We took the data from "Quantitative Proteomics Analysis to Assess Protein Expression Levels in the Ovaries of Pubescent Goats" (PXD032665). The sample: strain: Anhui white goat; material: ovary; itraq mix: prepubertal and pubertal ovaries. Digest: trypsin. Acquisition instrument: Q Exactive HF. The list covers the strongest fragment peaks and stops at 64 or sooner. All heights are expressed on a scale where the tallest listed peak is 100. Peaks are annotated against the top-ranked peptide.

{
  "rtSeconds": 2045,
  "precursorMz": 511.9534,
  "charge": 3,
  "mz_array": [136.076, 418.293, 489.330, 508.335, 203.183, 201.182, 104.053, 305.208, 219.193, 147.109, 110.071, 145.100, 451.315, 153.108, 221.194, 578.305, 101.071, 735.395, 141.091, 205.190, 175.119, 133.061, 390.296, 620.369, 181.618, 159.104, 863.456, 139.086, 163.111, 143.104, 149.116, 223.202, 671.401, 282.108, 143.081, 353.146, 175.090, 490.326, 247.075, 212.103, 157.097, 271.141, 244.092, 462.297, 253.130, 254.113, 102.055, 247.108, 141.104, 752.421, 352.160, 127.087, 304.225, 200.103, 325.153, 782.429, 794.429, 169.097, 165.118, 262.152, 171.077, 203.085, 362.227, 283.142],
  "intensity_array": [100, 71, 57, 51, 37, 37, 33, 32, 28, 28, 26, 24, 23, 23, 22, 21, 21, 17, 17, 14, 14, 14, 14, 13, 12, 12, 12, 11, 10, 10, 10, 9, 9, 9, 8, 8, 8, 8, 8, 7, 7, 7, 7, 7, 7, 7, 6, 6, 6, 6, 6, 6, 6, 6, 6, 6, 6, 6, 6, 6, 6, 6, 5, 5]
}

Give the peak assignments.
y1+ at 451.315 | y2+ at 508.335 | y3+ at 671.401 | b1+ at 418.293 | b2+ at 489.330 | b3+ at 620.369 | b4+ at 735.395 | b5+ at 863.456 | y2-H2O+ at 490.326 | y4-NH3+ at 782.429 | a1+ at 390.296 | imm(Q) at 101.071 | imm(M) at 104.053 | imm(Y) at 136.076 | intact tag at 305.208

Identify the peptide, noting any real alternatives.
1) [+304.2054]-IAMDQYGK[+304.2054] (99%)

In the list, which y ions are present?
y1, y2 and y3.

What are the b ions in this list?
b1, b2, b3, b4 and b5.

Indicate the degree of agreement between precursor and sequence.
Error -6.4 ppm vs. calculated m/z 511.9567.